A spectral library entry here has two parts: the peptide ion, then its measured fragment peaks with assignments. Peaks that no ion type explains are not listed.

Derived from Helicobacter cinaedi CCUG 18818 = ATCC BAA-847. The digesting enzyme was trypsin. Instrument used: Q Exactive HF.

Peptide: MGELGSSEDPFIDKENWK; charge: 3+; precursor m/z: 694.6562
<pre>
102.055[24] (imm. E)
104.053[39] (imm. M)
120.081[37] (imm. F)
129.102[44] (y1-H2O)
130.086[17] (y1-NH3)
147.113[28] (y1)
159.092[10] (imm. W)
161.074[14] (a2)
189.069[76] (b2)
290.117[11] (a3)
300.155[16] (GEL internal)
318.112[100] (b3)
332.107[18] (SED internal)
333.194[14] (y2)
419.139[8] (SSED internal)
447.235[18] (y3)
473.238[16] (DPFI internal)
576.280[16] (y4)
588.807[64] (y9 2+)
646.317[11] (y10 2+)
704.377[28] (y5)
754.351[12] (y12 2+)
797.876[9] (y13 2+)
819.396[47] (y6)
826.384[27] (y14 2+)
932.485[32] (y7)
1079.555[16] (y8)
1159.578[15] (y9-NH3)
1176.604[69] (y9)
1291.631[14] (y10)
</pre>
Est. probability: 99%